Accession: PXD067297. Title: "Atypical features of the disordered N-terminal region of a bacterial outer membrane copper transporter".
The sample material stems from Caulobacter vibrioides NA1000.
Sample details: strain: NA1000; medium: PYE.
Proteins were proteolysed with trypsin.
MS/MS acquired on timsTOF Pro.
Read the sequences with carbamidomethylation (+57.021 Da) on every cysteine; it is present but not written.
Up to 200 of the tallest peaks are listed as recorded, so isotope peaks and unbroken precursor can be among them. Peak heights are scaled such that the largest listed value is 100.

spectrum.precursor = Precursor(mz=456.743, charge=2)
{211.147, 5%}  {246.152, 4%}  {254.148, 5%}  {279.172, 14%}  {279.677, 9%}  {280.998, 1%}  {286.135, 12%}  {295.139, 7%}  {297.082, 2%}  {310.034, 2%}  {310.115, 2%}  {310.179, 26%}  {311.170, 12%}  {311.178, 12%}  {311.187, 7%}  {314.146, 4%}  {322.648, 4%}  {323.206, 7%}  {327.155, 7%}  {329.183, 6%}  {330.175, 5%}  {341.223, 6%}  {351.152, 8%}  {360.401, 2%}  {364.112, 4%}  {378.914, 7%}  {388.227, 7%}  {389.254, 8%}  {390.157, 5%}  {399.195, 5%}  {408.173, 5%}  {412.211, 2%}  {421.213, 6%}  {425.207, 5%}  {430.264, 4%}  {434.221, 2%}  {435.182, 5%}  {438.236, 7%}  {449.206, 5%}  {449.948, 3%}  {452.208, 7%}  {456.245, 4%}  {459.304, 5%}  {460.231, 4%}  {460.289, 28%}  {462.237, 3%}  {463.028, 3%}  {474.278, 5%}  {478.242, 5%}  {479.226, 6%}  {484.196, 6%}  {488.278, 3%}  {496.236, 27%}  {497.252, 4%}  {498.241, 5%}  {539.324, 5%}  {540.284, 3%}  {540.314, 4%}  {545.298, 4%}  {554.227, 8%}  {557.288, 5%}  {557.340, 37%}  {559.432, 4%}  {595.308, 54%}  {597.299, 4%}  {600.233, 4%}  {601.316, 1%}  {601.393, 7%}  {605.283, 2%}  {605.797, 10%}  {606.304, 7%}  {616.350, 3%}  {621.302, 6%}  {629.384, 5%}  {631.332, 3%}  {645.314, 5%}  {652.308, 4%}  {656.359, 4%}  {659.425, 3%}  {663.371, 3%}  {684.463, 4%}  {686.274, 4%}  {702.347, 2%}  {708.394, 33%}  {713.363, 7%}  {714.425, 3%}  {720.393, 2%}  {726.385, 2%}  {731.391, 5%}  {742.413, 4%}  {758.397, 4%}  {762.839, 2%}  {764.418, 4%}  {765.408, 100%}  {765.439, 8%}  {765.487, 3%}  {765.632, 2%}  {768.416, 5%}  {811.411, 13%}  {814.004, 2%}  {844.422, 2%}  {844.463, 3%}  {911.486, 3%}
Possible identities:
  FGLVADYK | almost certain
PTMs: none
Formula: C44H65N9O12
Calculated monoisotopic mass: 911.4753 Da
Bonds covered: 6 of 7
Taxon: Caulobacter vibrioides
Cleavage: one end was not made by the enzyme
Order not fixed by the main ion series: Y7-K8
Fragment matches:
m/z 310.179: y2 +YK
m/z 425.207: y3 +D
m/z 496.236: y4 +A
m/z 595.308: y5 +V
m/z 708.394: y6 +L
m/z 765.408: y7 +G
m/z 488.278: b5
m/z 408.173: y3-NH3
m/z 460.289: a5
m/z 449.206: VADY internal